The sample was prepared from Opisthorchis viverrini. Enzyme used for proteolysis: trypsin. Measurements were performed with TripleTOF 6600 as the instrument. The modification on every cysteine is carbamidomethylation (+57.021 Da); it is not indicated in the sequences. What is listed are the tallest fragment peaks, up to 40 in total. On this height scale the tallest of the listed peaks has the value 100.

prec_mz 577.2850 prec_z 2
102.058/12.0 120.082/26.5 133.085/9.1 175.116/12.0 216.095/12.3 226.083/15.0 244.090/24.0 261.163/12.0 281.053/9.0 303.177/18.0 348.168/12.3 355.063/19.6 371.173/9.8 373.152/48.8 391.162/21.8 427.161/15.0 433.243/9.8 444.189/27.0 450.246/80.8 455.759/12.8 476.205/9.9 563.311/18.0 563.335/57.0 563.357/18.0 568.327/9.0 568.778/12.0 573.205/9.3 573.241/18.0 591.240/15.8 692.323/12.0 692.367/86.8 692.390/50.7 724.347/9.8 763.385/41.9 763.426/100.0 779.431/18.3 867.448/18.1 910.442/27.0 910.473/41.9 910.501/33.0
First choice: ENFAEIFQR - 99%
Modified residues: none; Precursor mass error: -0.8 ppm; Intensity explained: 65%; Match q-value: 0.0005; Observed mass: 1152.555 Da; Stretches of unproven order: E1-N2
Annotated peaks: [(102.058, "a1"), (120.082, "immonium F"), (175.116, "y1"), (216.095, "a2"), (226.083, "b2-H2O"), (244.090, "b2"), (261.163, "int IF"), (303.177, "y2"), (373.152, "b3-H2O"), (391.162, "b3"), (444.189, "b4-H2O"), (450.246, "y3"), (455.759, "y7²⁺"), (563.335, "y4"), (568.778, "precursor-NH3²⁺"), (573.241, "b5-H2O"), (591.240, "b5"), (692.367, "y5"), (763.426, "y6"), (910.473, "y7")]